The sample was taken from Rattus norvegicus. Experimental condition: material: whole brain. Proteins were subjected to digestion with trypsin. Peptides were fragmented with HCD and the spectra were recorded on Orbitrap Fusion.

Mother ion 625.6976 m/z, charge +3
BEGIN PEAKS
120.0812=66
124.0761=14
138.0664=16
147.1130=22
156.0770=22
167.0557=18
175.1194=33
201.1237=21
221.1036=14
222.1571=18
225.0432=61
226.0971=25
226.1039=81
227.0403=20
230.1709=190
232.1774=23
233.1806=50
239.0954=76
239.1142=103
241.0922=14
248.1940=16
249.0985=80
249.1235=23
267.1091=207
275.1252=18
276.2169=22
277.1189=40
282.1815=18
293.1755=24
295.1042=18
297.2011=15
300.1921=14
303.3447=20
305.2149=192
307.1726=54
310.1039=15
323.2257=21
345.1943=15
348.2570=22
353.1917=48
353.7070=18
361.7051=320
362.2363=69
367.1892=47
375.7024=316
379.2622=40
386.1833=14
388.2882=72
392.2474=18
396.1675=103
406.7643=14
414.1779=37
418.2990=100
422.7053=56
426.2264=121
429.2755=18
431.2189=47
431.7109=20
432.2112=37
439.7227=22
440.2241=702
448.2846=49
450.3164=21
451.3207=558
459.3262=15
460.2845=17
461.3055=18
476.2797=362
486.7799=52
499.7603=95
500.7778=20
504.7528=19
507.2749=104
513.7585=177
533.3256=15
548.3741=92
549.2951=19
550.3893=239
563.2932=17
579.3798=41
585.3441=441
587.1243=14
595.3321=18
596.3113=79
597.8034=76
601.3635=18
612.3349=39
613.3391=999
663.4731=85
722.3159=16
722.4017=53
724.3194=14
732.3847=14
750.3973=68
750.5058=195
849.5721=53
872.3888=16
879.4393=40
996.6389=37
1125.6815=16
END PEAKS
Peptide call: (+304.21)-GNHHEFVSLVK(+304.21)
Assignment confidence: almost certain, 99%
Monoisotopic mass: 1874.0660 Da; Precursor mass error: +2.7 ppm; Bonds covered: 10 of 10
What each peak is: {"b3": 613.3391, "b5²⁺": 440.2241, "y1": 451.3207, "a3": 585.3441, "b2": 476.2797, "b4²⁺": 375.7024, "y2": 550.3893, "internal-HE": 267.1091, "y4": 750.5058, "tag ion": 305.2149, "b6²⁺": 513.7585, "internal-HEF-H2O": 396.1675, "internal-HE-CO": 239.1142, "y3": 663.4731, "internal-HE-H2O": 249.0985, "b3-NH3": 596.3113, "b8-H2O²⁺": 597.8034, "b1": 362.2363, "b4": 750.3973, "imm. F": 120.0812, "b3²⁺": 307.1726, "a4": 722.4017, "y5": 849.5721, "a2": 448.2846, "b5-H2O²⁺": 431.2189, "b4-NH3²⁺": 367.1892, "internal-EF": 277.1189, "b5": 879.4393, "internal-HEF": 414.1779, "y6": 996.6389, "internal-EF-CO": 249.1235, "internal-SL": 201.1237, "b5-NH3²⁺": 431.7109, "b6-H2O²⁺": 504.7528, "internal-VSL-H2O": 282.1815, "internal-HH": 275.1252, "b3-H2O": 595.3321, "b7²⁺": 563.2932, "y7": 1125.6815, "b4-H2O": 732.3847, "internal-VSL": 300.1921}